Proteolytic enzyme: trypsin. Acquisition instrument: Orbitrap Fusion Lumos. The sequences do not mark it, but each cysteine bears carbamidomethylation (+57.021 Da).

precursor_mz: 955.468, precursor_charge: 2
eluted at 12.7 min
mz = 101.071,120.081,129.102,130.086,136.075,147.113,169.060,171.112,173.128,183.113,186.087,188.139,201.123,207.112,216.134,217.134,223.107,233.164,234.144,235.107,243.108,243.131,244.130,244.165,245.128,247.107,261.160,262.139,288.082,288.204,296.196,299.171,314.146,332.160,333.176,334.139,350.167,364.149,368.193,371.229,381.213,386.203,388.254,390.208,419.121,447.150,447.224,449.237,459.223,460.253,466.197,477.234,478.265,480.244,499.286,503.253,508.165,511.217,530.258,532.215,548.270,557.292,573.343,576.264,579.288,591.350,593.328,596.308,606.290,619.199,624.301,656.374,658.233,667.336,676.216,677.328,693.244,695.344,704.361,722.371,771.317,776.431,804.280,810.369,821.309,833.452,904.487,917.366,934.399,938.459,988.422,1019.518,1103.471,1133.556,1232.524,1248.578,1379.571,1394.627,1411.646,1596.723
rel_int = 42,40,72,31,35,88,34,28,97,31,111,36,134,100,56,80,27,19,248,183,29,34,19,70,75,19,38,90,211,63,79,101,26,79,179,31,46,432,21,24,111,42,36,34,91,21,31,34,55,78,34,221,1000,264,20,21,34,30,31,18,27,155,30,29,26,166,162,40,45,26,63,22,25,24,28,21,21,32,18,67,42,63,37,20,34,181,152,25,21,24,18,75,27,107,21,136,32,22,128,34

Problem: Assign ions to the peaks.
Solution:
- y1, 147.113
- y2, 234.144
- y3, 381.213
- y4, 478.265
- y5, 591.350
- y7, 776.431
- y8, 833.452
- y9, 904.487
- y10, 1019.518
- y11, 1133.556
- y12, 1248.578
- y13, 1411.646
- y15, 1596.723
- b2, 201.123
- b4, 371.229
- b5, 499.286
- y1-H2O, 129.102
- y1-NH3, 130.086
- y2-H2O, 216.134
- y4-H2O, 460.253
- y5-H2O, 573.343
- y13-NH3, 1394.627
- b2-H2O, 183.113
- b3-H2O, 296.196
- a2, 173.128
- int. LG, 171.112
- int. GQ, 186.087
- int. FS-CO, 207.112
- int. PF-CO, 217.134
- int. FS, 235.107
- int. GGQ, 243.108
- int. PF, 245.128
- int. LGQ, 299.171
- int. AGGQ, 314.146
- int. PFS, 332.160
- int. SLGQ, 386.203
- int. YDND, 508.165
- imm Q, 101.071
- imm F, 120.081
- imm Y, 136.075

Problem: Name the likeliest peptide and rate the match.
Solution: LSLGQYDNDAGGQLPFSK
P(correct): 99%
Not ruled out: nothing close